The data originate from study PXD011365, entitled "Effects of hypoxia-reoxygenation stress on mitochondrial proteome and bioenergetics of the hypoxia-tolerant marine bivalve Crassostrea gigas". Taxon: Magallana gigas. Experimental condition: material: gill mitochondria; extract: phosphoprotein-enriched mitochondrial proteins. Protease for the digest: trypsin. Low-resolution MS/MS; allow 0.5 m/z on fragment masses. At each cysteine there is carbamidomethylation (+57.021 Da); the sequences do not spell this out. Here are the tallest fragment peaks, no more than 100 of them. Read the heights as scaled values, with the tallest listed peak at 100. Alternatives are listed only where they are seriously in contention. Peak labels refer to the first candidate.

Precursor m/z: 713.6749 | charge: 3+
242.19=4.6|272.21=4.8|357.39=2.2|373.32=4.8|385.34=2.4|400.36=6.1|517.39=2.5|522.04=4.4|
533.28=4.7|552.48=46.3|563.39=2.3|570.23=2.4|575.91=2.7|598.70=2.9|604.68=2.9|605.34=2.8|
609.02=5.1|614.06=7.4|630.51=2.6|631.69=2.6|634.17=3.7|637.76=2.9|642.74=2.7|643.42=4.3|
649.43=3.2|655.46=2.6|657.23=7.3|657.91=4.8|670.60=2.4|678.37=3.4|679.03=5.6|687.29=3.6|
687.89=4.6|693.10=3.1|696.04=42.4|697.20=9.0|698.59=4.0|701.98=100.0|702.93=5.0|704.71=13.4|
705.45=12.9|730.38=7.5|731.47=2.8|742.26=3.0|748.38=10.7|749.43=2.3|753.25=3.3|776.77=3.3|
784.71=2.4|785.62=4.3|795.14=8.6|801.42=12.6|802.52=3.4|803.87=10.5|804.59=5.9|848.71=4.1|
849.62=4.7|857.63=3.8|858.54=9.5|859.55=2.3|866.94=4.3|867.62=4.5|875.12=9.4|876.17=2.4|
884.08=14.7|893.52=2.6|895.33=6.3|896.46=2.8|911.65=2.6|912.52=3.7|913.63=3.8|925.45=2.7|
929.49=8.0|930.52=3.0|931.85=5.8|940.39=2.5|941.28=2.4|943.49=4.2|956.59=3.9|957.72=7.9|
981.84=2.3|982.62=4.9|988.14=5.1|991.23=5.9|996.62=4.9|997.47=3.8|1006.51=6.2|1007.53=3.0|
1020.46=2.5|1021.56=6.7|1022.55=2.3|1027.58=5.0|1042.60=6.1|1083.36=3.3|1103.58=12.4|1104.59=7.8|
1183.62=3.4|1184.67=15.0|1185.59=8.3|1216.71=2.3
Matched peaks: 373.32 y3+ +PEK | 748.38 y6+ +NTC | 895.33 y7+ +F | 570.23 b5+ | 943.49 b8+ +PYI | 696.04 b12++ | 803.87 b14++ +NT | 884.08 b15++ +C | 795.14 b14-H2O++ | 875.12 b15-H2O++ | 749.43 y6+ iso1 | 896.46 y7+ iso1
Top candidate: SATFYPYIISTFNTCPEK
Estimated confidence: 0.99
Other possibilities: n/a
PTMs: only the fixed ones
Formula: C99H143N21O30S
Error: -0.1 ppm
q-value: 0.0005
Order not shown by the fragments: S1-Y5, P6-I8, I9-T11, N13-T14, P16-K18